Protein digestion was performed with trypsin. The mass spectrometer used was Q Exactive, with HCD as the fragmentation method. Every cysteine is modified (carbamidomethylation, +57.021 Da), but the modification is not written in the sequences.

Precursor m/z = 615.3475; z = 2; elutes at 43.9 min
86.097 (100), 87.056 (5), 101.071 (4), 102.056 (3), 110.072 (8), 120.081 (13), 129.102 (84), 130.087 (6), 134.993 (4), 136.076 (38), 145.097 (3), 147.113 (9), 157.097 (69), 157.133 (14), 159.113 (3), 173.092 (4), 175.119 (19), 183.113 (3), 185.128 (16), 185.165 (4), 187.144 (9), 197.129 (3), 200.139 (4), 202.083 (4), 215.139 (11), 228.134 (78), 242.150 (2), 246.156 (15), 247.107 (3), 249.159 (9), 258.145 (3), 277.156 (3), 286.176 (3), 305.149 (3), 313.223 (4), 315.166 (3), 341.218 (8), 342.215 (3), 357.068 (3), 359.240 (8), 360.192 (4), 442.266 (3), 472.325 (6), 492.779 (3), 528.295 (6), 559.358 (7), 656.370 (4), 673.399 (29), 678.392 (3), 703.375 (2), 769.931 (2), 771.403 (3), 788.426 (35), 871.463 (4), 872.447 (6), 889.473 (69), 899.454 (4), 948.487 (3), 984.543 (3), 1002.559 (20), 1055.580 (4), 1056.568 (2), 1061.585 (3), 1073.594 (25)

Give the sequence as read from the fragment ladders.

The precursor ion at m/z 615.3475 carries charge 2+, so its neutral mass is 1228.680 Da.

The y ions, taken from the C-terminus, build up from water plus a proton (19.018):
y1 175.119: +156.101 = R
y2 246.156: +71.037 = A
y3 359.240: +113.084 = L/I
y4 472.325: +113.085 = L/I
y5 559.358: +87.033 = S
y6 673.399: +114.041 = N
y7 788.426: +115.027 = D
y8 889.473: +101.047 = T
y9 1002.559: +113.086 = L/I
y10 1073.594: +71.035 = A
The whole peptide (MH+) lies 156.09 above the last y ion, matching possibly R, or G + V (order not shown)

b ladder, starting at 1.007 for a proton, read from the N-terminus:
b? 157.097: +156.090 = possibly R, or G + V (order not shown)
b? 228.134: +71.037 = A
b? 341.218: +113.084 = L/I
b? 442.266: +101.048 = T
b? 984.543: +542.277 = a gap of unknown composition
b? 1055.580: +71.037 = A
What is left from the last b ion to MH+ less water: 156.10 = R

These steps get as far as <156.090>ALTDNSLLAR, leaving the gaps open. Read L as L or I.

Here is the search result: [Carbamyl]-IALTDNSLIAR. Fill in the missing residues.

156.090: [Carbamyl]-I, 156.090 by calculation
Calculated mass 1228.678 Da; observed 1228.680 Da.

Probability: 90%
Peak labels: 86.097 [immonium L/I] | 87.056 [immonium N] | 129.102 [a1] | 157.097 [b1] | 157.133 [int AL-CO] | 175.119 [y1] | 185.128 [int AL] | 187.144 [int LT-CO] | 197.129 [int LT-H2O] | 200.139 [a2] | 202.083 [int NS] | 215.139 [int LT] | 228.134 [b2] | 246.156 [y2] | 286.176 [int ALT] | 313.223 [a3] | 315.166 [int NSL] | 341.218 [b3] | 342.215 [y3-NH3] | 359.240 [y3] | 442.266 [b4] | 472.325 [y4] | 492.779 [y9-H2O++] | 528.295 [y10-H2O++] | 559.358 [y5] | 656.370 [y6-NH3] | 673.399 [y6] | 771.403 [y7-NH3] | 788.426 [y7] | 872.447 [y8-NH3] | 889.473 [y8] | 984.543 [b9] | 1002.559 [y9] | 1055.580 [b10] | 1056.568 [y10-NH3] | 1073.594 [y10]